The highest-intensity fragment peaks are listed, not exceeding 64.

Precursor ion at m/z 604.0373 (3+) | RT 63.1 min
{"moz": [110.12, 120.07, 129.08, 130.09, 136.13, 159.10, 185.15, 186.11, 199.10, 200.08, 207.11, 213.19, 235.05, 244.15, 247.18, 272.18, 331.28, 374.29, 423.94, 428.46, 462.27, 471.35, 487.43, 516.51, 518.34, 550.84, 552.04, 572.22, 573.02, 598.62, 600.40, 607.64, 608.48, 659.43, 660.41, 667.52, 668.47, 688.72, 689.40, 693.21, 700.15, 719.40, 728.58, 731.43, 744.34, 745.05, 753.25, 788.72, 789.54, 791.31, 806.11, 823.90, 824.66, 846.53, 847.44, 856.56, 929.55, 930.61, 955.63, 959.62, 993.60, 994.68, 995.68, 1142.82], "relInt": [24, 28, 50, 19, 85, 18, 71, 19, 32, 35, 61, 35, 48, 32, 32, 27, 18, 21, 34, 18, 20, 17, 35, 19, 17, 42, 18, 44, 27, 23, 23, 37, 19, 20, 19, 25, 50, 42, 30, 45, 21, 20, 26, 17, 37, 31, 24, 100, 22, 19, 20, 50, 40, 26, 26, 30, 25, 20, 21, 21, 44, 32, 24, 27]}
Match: KALLELPIQHALAPAPK [0.90]
Mods: none | Calculated monoisotopic mass: 1809.0876 Da | Mass error: +1.3 ppm | Matched intensity: 20% | Cleavages seen: 7 of 16 | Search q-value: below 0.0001 | Source protein: Myosin head (Motor domain) domain-containing protein (TGME49_291020, S8F3J9) | Taxon: Toxoplasma gondii | Measured neutral mass: 1809.090 Da
Marked peaks: 244.15 y2; 667.52 y7; 1142.82 y11; 693.21 y13^2+; 806.11 y15^2+; 200.08 b2; 668.47 b6; 607.64 b11^2+; 700.15 b13^2+; 129.08 y1-H2O; 572.22 y11^2+ or b10^2+; 110.12 immonium H

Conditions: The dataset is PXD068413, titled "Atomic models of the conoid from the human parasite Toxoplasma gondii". Sample: Toxoplasma gondii. Peptides were produced with trypsin as the protease. Note that the instrument was Orbitrap Eclipse. Expect fragment mass errors of up to 0.5 m/z.